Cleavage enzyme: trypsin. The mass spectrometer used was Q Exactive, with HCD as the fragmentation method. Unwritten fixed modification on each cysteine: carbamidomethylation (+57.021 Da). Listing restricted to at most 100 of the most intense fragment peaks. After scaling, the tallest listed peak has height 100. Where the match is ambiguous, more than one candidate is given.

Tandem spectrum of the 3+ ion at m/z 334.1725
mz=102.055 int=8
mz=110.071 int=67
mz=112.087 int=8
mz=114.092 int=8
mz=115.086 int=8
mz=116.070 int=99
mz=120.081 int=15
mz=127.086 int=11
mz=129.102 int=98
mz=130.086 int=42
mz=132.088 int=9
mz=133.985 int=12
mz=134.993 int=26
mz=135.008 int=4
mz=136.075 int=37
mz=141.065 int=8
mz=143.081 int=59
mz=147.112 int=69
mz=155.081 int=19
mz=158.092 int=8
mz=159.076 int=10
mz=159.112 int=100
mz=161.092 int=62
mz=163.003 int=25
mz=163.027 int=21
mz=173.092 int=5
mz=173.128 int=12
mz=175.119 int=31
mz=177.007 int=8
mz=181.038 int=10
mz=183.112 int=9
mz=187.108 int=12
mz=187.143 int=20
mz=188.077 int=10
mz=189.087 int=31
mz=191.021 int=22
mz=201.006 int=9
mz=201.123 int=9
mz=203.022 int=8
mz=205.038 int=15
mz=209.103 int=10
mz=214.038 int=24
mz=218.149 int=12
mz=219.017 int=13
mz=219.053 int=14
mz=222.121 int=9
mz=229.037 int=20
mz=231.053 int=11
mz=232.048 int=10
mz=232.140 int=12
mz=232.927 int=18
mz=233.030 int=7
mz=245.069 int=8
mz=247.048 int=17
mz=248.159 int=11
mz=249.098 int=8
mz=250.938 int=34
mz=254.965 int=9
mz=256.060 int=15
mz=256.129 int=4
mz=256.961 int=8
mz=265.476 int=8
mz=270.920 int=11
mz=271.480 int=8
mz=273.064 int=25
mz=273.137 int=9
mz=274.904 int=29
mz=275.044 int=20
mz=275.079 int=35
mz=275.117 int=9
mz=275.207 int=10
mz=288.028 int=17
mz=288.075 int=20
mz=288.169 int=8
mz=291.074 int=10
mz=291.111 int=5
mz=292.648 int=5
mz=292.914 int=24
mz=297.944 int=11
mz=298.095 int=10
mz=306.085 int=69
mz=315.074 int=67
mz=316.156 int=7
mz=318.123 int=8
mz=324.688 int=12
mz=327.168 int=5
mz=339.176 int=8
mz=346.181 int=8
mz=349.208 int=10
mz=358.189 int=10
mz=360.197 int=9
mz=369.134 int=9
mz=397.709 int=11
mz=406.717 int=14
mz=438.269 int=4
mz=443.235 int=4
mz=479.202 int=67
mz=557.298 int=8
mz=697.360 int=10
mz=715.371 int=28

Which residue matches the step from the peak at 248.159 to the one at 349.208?
Spacing 101.049 -> threonine (T), residue mass 101.048.

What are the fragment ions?
116.070 [y2-17^2]; 129.102 [y1-18]; 147.112 [y1]; 110.071 [H immonium]; 161.092 [a2]; 130.086 [y1-17]; 189.087 [b2]; 715.371 [y7]; 406.717 [y8^2]; 397.709 [y8-18^2]; 248.159 [y2]; 697.360 [y7-18]; 358.189 [y7^2]; 349.208 [y3]; 271.480 [y8^3]; 557.298 [y5]; 327.168 [PGTA internal]; 256.129 [TPG internal]

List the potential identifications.
1. STPGTAHTTK, secure